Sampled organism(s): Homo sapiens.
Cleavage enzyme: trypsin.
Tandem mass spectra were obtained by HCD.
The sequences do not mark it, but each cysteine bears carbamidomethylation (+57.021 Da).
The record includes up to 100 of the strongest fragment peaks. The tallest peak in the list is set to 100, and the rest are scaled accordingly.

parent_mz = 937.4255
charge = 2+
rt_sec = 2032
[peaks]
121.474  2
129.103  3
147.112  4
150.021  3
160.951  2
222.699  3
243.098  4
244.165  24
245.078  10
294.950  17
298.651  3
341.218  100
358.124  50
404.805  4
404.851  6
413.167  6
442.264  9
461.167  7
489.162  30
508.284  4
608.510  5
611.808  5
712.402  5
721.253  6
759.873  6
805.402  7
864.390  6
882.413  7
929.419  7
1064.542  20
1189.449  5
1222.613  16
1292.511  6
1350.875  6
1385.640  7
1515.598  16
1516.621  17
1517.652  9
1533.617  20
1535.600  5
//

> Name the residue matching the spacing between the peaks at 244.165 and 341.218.
The spacing of 97.053 matches proline (P), whose residue mass is 97.053.

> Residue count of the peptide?
It has 17 residues.

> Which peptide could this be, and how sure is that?
[Acetyl]-AEDMYSAQSHQAATPPK
Confidence: 0.99

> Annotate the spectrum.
{"y1+ +K": 147.112, "y2+ +P": 244.165, "y3+ +P": 341.218, "y4+ +T": 442.264, "y7+ +QAA": 712.402, "y10+ +QSH": 1064.542, "y12+ +SA": 1222.613, "y12++": 611.808, "b2+ +[Acetyl]-AE": 243.098, "b3+ +D": 358.124, "b4+ +M": 489.162, "b14+": 1533.617, "y1-H2O+": 129.103, "b6-H2O+": 721.253, "b14-H2O+": 1515.598, "a4+": 461.167, "int(ED)": 245.078}

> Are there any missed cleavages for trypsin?
Missed cleavages: none.

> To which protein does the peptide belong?
G-protein coupled receptor family C group 5 member C (GPRC5C, Q9NQ84), residues 410 to 426.

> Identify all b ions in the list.
b2, b3, b4 and b14.

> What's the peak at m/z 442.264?
The ion observed at m/z 442.264 is y4+. It represents the last 4 residues (TPPK), charge 1+.